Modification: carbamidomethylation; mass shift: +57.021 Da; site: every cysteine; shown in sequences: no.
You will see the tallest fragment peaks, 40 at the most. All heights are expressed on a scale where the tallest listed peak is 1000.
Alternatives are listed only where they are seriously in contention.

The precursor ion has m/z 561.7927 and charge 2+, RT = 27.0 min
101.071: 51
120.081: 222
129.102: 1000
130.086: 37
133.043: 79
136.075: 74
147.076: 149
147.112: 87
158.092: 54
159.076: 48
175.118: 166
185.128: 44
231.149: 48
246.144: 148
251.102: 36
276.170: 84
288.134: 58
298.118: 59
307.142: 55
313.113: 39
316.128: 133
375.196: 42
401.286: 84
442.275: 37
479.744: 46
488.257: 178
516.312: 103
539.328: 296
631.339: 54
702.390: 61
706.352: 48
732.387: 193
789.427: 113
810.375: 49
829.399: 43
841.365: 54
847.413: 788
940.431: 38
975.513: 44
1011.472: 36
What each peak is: 120.081 imm(F), 158.092 y_1-NH3, 175.118 y_1, 276.170 b_2, 401.286 y_3, 479.744 y_8-NH3^2, 488.257 y_8^2, 516.312 y_4, 631.339 y_5, 732.387 y_6, 829.399 y_7-H2O, 847.413 y_7, 975.513 y_8
Best candidate: FKDTDDIIR 0.99
Modified residues: none
Precursor mass error: -0.7 ppm
Matched intensity: 41%
Bonds covered: 7 of 8
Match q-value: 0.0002
From protein: Aldehyde dehydrogenase, mitochondrial-like (LOC116289167, A0A6P8H691)
Measured neutral mass: 1121.571 Da

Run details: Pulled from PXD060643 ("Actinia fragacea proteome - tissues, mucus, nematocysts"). organism=Actinia fragacea. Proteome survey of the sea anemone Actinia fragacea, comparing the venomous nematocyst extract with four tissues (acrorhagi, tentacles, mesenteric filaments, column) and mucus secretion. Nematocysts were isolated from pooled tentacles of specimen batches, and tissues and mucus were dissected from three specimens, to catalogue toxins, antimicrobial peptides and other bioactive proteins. Conditions of this sample: material: nematocysts; extract: SDT buffer protein extract, trypsin digest. The digesting enzyme was trypsin. Acquisition was done on Q Exactive HF.